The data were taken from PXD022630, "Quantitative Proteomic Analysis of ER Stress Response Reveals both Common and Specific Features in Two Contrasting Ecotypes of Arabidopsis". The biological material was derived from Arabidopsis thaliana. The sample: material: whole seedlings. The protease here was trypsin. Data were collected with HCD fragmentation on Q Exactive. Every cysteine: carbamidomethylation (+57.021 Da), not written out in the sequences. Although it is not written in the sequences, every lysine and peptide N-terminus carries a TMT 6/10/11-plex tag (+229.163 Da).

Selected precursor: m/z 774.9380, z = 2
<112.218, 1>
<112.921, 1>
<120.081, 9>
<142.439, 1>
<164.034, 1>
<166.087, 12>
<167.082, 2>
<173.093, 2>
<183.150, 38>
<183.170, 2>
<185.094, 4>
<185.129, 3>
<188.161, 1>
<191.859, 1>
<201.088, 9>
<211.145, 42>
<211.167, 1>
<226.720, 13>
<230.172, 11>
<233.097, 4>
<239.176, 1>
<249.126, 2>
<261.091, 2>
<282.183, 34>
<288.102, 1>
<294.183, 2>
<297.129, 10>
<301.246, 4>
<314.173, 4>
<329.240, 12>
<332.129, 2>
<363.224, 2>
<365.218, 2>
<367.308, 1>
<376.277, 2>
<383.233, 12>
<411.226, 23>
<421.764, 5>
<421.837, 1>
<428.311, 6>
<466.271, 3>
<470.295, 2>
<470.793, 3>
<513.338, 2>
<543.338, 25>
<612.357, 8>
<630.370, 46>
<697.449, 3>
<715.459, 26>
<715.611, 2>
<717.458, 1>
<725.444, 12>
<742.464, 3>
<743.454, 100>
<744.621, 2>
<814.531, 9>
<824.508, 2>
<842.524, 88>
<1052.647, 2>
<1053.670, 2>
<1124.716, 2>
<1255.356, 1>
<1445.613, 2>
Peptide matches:
* VVDSLVPLAEMF: 99%
Modifications: only the fixed ones; Calculated monoisotopic mass: 1547.8472 Da; Precursor mass error: +9.2 ppm; Matched intensity: 86%; Bonds covered: 8 of 11; Termini: one end was not made by the enzyme; Order taken from the database: P7-E10
Ions assigned:
<112.218, 1> n/a
<112.921, 1> n/a
<120.081, 9> F immonium
<142.439, 1> n/a
<164.034, 1> n/a
<166.087, 12> y(1)
<167.082, 2> n/a
<173.093, 2> internal AE-CO
<183.150, 38> internal PL-CO
<183.170, 2> n/a
<185.094, 4> n/a
<185.129, 3> internal LA
<188.161, 1> n/a
<191.859, 1> n/a
<201.088, 9> internal AE
<211.145, 42> internal PL
<211.167, 1> n/a
<226.720, 13> n/a
<230.172, 11> tag ion
<233.097, 4> internal EM-CO
<239.176, 1> n/a
<249.126, 2> n/a
<261.091, 2> internal EM
<282.183, 34> internal PLA
<288.102, 1> n/a
<294.183, 2> n/a
<297.129, 10> y(2)
<301.246, 4> a(1)
<314.173, 4> internal LAE
<329.240, 12> b(1)
<332.129, 2> internal AEM
<363.224, 2> n/a
<365.218, 2> n/a
<367.308, 1> n/a
<376.277, 2> n/a
<383.233, 12> n/a
<411.226, 23> internal PLAE
<421.764, 5> n/a
<421.837, 1> n/a
<428.311, 6> b(2)
<466.271, 3> n/a
<470.295, 2> n/a
<470.793, 3> n/a
<513.338, 2> n/a
<543.338, 25> b(3)
<612.357, 8> b(4)-H2O
<630.370, 46> b(4)
<697.449, 3> n/a
<715.459, 26> a(5)
<715.611, 2> n/a
<717.458, 1> n/a
<725.444, 12> b(5)-H2O
<742.464, 3> n/a
<743.454, 100> b(5)
<744.621, 2> n/a
<814.531, 9> a(6)
<824.508, 2> b(6)-H2O
<842.524, 88> b(6)
<1052.647, 2> n/a
<1053.670, 2> n/a
<1124.716, 2> n/a
<1255.356, 1> n/a
<1445.613, 2> n/a